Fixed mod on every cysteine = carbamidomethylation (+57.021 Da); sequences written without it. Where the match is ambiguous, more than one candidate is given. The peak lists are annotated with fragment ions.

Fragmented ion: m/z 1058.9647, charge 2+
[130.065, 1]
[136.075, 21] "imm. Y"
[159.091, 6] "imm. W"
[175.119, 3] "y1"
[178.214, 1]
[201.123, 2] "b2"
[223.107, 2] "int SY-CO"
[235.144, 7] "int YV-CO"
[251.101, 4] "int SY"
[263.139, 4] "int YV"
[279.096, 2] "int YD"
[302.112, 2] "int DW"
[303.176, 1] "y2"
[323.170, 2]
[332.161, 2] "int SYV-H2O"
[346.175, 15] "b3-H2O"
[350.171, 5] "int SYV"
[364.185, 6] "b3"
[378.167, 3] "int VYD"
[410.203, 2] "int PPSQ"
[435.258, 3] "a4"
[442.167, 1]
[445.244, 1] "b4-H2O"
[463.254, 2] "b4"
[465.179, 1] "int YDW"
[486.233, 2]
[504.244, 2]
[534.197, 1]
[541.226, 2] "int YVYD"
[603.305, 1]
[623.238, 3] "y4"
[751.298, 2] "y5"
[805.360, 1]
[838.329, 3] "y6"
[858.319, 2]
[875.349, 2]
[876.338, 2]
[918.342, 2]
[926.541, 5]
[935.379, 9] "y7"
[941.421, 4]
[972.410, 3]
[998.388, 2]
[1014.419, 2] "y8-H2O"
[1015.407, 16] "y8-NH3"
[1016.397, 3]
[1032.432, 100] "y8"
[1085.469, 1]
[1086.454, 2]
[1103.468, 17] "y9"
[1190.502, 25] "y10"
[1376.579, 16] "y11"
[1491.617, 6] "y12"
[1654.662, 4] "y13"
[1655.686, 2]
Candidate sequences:
  LSYVYDWSAPPSQCCQR - near certain
Molecular formula: C92H133N25O29S2
Intensity explained: 87%
Bond coverage: 14 of 16
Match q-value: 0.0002
Residues whose order the peaks leave open: L1-S2

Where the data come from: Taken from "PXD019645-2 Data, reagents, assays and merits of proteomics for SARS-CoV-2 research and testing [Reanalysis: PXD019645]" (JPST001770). The proteins underwent trypsin digestion. Spectra were acquired on Orbitrap Fusion Lumos.